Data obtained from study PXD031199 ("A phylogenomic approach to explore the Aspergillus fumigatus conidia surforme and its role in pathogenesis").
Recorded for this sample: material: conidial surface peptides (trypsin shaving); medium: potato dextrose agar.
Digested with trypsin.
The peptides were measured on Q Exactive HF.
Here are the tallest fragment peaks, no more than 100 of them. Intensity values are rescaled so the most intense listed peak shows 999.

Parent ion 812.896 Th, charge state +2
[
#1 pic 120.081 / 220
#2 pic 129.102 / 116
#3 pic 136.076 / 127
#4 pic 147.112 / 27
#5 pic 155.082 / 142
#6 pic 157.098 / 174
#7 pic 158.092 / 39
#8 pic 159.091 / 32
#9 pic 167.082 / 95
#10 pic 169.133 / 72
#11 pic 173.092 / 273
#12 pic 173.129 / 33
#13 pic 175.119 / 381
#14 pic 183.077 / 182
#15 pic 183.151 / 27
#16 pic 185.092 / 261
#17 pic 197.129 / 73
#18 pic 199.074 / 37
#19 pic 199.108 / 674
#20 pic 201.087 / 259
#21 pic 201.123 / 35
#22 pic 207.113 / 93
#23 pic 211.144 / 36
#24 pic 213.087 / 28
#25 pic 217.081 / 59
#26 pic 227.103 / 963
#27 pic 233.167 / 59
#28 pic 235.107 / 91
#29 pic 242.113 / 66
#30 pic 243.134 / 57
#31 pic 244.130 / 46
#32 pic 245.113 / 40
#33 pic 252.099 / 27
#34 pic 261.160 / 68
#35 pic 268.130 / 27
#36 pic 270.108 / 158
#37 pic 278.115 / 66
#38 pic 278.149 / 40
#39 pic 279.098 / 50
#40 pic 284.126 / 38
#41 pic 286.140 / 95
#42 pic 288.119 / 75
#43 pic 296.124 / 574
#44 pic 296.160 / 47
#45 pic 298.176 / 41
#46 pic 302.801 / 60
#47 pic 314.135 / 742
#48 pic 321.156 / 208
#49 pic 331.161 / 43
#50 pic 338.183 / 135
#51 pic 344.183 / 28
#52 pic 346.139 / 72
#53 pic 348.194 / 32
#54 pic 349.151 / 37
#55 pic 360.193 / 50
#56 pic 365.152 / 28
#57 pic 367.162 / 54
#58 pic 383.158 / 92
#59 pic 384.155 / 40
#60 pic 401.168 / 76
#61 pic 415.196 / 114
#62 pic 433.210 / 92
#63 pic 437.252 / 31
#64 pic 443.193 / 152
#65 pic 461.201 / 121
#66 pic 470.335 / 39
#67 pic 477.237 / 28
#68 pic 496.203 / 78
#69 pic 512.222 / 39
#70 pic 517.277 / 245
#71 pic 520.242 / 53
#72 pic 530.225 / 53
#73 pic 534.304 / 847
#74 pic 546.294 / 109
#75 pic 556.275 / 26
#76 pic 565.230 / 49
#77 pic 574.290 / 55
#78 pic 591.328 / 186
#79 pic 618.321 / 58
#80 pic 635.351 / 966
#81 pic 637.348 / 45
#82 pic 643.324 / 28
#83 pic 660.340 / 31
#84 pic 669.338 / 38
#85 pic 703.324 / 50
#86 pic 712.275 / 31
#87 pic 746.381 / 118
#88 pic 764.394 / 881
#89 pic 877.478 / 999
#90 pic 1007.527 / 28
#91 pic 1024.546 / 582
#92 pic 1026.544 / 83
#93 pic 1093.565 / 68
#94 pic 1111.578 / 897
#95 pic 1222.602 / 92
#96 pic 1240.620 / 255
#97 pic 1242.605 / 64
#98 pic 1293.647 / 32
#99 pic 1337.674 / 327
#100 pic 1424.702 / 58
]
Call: EASPESFLETPVYR
Match confidence: secure, 99%
Also possible: none
Molecular formula: C73H109N17O25
Bonds covered: 12 of 13
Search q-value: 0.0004
Peak annotations: 120.081 -> imm(F) | 136.076 -> imm(Y) | 157.098 -> int(SP-28) | 158.092 -> y1-17 | 167.082 -> int(SP-18) | 169.133 -> int(PV-28) | 173.092 -> a2 | 175.119 -> y1 | 183.077 -> b2-18 | 185.092 -> int(SP) | 197.129 -> int(PV) | 199.108 -> int(TP) | 201.087 -> b2 | 207.113 -> int(SF-28) | 217.081 -> int(ES) | 227.103 -> int(PE) | 233.167 -> int(FL-28) | 235.107 -> int(SF) | 243.134 -> int(LE) | 261.160 -> int(FL) | 270.108 -> b3-18 | 288.119 -> b3 | 296.124 -> int(SPE-18) | 298.176 -> int(TPV) | 314.135 -> int(SPE) | 321.156 -> y2-17 | 338.183 -> y2 | 344.183 -> int(LET) | 348.194 -> int(SFL) | 360.193 -> int(PVY) | 367.162 -> b4-18 | 401.168 -> int(SPES) | 437.252 -> y3 | 461.201 -> int(PESF) | 477.237 -> int(ESFL) | 496.203 -> b5-18 | 517.277 -> y4-17 | 534.304 -> y4 | 574.290 -> int(PESFL) | 618.321 -> y5-17 | 635.351 -> y5 | 660.340 -> y11-18^2 | 669.338 -> y11^2 | 746.381 -> y6-18 | 764.394 -> y6 | 877.478 -> y7 | 1007.527 -> y8-17 | 1024.546 -> y8 | 1093.565 -> y9-18 | 1111.578 -> y9 | 1222.602 -> y10-18 | 1240.620 -> y10 | 1337.674 -> y11 | 1424.702 -> y12